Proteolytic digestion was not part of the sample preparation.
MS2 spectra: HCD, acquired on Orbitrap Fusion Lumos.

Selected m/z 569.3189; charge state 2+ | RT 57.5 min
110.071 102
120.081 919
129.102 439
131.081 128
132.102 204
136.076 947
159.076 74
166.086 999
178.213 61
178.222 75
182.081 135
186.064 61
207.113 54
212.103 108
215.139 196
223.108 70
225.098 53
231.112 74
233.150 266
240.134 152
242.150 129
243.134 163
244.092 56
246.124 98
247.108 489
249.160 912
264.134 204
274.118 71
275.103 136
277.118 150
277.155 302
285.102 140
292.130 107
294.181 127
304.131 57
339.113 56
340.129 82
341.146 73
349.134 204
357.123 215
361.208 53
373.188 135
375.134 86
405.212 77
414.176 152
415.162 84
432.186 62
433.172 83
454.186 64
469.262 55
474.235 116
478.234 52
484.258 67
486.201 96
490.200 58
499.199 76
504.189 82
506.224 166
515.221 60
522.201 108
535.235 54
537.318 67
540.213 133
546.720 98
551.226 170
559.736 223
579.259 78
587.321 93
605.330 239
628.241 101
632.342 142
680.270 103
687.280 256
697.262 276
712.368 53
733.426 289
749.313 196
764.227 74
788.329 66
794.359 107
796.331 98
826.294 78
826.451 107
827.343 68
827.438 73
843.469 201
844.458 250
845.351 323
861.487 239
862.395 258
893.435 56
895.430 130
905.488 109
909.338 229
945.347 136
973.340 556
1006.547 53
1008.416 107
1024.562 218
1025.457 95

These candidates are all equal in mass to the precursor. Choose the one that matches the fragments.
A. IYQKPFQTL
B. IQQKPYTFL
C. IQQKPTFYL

IYQKPFQTL, candidate A. In terms of matched b and y ions, the counts are 9 for A, 4 for B and 5 for C.

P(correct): 0.99
Assigned peaks:
Imm-F: 120.081
y1: 132.102
Imm-Y: 136.076
y2-H2O: 215.139
y2: 233.150
a2: 249.160
b2: 277.155
y3: 361.208
int PFQ: 373.188
b3: 405.212
int PFQT: 474.235
y5-H2O: 587.321
y5: 605.330
y6: 733.426
y7-H2O: 843.469
y7-NH3: 844.458
y7: 861.487
b7: 905.488